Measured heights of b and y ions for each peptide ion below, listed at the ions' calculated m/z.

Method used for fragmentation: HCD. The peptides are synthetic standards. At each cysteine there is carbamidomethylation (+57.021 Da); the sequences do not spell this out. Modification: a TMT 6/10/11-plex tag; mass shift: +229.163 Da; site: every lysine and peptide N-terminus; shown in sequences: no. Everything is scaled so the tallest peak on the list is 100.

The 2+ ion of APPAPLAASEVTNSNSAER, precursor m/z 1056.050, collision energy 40
mz[175.12] = 37 y1, mz[301.21] = 100 b1, mz[304.16] = 3 y2, mz[375.20] = 7 y3, mz[398.26] = 23 b2,
mz[462.23] = 10 y4, mz[566.35] = 18 b4, mz[576.27] = 7 y5, mz[663.31] = 12 y6, mz[773.38] = 2 y15²⁺,
mz[776.49] = 3 b6, mz[777.35] = 11 y7, mz[847.52] = 4 b7, mz[878.40] = 20 y8, mz[905.95] = 14 y18²⁺,
mz[918.56] = 2 b8, mz[977.46] = 28 y9, mz[1106.51] = 13 y10, mz[1134.64] = 4 b10, mz[1193.54] = 32 y11,
mz[1264.58] = 34 y12, mz[1335.61] = 38 y13, mz[1448.70] = 13 y14, mz[1545.75] = 50 y15, mz[1616.79] = 13 y16,
mz[1713.84] = 18 y17, mz[1810.89] = 21 y18, mz[1936.98] = 2 b18

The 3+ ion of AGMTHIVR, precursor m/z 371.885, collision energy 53
mz[175.12] = 69 y1, mz[274.19] = 19 y2, mz[301.21] = 75 b1, mz[358.23] = 100 b2, mz[387.27] = 15 y3,
mz[489.27] = 10 b3

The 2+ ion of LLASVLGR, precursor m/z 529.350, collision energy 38
mz[175.12] = 100 y1, mz[232.14] = 16 y2, mz[343.25] = 85 b1, mz[345.22] = 10 y3, mz[444.29] = 8 y4,
mz[456.34] = 46 b2, mz[527.38] = 44 b3, mz[531.32] = 24 y5, mz[602.36] = 54 y6, mz[614.41] = 93 b4,
mz[713.48] = 86 b5, mz[715.45] = 94 y7, mz[826.56] = 34 b6, mz[883.58] = 24 b7

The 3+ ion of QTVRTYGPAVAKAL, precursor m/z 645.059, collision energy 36
mz[358.23] = 33 b1, mz[560.40] = 33 y3, mz[602.34] = 33 b9²⁺, mz[631.43] = 100 y4, mz[651.87] = 33 b10²⁺,
mz[730.50] = 67 y5, mz[788.47] = 67 y13²⁺, mz[898.59] = 33 y7